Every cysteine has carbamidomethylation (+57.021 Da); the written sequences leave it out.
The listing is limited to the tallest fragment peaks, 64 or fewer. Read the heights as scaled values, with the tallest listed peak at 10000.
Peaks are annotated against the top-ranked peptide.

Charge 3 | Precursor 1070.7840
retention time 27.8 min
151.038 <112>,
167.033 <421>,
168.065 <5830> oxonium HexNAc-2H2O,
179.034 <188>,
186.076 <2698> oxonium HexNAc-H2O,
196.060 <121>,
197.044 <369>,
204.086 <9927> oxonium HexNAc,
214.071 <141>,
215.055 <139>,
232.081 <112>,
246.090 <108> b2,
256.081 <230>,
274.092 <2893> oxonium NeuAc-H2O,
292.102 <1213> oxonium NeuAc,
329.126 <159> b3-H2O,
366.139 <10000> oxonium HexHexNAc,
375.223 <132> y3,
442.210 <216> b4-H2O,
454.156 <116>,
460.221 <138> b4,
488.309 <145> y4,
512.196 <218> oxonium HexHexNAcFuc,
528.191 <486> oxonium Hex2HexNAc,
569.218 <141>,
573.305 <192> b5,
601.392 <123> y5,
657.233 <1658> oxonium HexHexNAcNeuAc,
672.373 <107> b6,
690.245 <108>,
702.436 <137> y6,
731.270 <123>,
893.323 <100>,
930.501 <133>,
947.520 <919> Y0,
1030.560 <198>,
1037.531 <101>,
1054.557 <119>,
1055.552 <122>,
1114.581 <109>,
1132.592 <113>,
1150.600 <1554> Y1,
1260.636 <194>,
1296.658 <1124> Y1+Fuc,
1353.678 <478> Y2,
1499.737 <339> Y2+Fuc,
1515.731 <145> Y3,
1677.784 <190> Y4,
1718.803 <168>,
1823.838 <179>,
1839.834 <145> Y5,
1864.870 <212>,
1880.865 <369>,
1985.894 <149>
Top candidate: N[Glycan:HexNAc5Hex5Fuc1NeuAc1]MTLLVEK
Certainty: probable, 90%
Molecular formula: C128H216N16O75S; Monoisotopic mass: 3209.3301 Da; Precursor mass error: +0.0 ppm; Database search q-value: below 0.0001

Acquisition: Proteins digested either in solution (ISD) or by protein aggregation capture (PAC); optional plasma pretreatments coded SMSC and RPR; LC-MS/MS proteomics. The protein sample was treated with trypsin for digestion. Spectra were acquired by HCD fragmentation.